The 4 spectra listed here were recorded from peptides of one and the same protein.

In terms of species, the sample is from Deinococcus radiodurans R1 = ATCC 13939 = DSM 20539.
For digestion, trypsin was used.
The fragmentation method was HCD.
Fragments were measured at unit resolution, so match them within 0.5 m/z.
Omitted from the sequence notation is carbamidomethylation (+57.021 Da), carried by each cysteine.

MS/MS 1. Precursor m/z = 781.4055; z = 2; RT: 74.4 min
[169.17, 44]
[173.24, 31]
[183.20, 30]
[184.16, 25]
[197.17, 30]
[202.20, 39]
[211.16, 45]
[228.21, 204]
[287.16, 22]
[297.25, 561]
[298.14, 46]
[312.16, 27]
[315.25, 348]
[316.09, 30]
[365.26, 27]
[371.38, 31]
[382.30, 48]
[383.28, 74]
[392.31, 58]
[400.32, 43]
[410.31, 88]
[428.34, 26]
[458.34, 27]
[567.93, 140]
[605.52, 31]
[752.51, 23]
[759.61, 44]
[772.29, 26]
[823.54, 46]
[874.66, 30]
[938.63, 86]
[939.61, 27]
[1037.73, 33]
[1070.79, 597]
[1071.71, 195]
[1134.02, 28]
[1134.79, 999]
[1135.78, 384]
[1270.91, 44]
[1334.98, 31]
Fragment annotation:
211.16,b2-NH3
228.21,b2
287.16,a3
297.25,b3-H2O
315.25,b3
371.38,y3
400.32,a4
410.31,b4-H2O
428.34,b4
458.34,y4
567.93,y10++
605.52,y5
752.51,y6
823.54,y7
938.63,y8
1037.73,y9
1134.79,y10
1135.78,y10 M+1
1270.91,b12-H2O
1334.98,y12
Top candidate: INSIPVDAM[Oxidation]FSPVR
Confidence: 99%
Alternative assignments: -

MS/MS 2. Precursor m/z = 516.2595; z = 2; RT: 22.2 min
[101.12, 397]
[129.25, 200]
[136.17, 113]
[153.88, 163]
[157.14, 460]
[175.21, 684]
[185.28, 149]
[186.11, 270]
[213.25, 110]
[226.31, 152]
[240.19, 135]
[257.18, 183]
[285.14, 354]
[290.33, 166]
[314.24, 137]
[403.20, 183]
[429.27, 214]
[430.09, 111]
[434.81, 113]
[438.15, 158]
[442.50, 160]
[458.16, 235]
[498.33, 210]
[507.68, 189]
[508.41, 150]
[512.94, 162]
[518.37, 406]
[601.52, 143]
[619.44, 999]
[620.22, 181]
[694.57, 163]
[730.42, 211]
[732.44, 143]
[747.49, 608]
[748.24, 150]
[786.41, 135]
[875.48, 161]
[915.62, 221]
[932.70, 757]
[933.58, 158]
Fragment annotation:
129.25,a2
157.14,b2
175.21,y1
257.18,a3
285.14,b3
290.33,y2
403.20,y3
518.37,y4
619.44,y5
730.42,y6-NH3
747.49,y6
875.48,y7
932.70,y8
933.58,y8 M+1
Top candidate: VGQQTDLDR
Confidence: 99%
Alternative assignments: -

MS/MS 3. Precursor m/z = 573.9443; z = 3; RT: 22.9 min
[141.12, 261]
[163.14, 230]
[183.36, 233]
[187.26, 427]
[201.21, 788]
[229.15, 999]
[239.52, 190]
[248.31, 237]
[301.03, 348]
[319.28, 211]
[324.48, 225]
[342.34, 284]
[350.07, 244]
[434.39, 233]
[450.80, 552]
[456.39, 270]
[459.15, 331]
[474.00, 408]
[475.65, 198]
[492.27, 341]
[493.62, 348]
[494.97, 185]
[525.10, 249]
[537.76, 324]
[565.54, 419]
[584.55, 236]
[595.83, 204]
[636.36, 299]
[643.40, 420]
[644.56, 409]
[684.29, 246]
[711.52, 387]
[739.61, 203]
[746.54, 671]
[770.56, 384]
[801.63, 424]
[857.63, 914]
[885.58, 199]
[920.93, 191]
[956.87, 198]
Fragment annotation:
201.21,a2
229.15,b2
248.31,y2
319.28,y3
456.39,y4
475.65,b9++
584.55,y5
746.54,y14++
770.56,y7
857.63,y8
956.87,y9
Top candidate: VEEGEGYVSADKHATK
Confidence: 99%
Alternative assignments: -

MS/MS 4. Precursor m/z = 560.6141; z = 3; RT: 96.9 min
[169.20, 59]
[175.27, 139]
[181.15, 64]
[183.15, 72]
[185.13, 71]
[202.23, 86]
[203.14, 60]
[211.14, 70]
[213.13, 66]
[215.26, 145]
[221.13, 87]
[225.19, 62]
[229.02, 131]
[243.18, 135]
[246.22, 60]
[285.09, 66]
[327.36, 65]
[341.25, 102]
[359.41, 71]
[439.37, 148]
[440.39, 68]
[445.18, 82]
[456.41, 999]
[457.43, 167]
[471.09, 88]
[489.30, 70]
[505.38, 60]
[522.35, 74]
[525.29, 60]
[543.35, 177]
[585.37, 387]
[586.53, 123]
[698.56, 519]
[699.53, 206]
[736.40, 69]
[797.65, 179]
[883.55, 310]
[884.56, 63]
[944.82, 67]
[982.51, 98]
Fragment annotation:
175.27,y1
215.26,b2
229.02,y4++
246.22,y2
359.41,y3
439.37,y4-NH3
456.41,y4
457.43,y4 M+1
522.35,a5
585.37,y5
586.53,y5 M+1
698.56,y6
699.53,y6 M+1
736.40,b7
797.65,y7
883.55,b8
884.56,b8 M+1
944.82,y8
982.51,b9
Top candidate: VDGDYGEFVLEPLAR
Confidence: 99%
Alternative assignments: -

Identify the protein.
DNA-directed RNA polymerase subunit alpha (rpoA, Q9RSJ6).

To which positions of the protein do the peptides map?
VDGDYGEFVLEPLAR (12-26), VEEGEGYVSADKHATK (138-153), INSIPVDAMFSPVR (156-169), VGQQTDLDR (180-188).

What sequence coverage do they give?
They cover 16% of the protein, 54 of its 341 residues.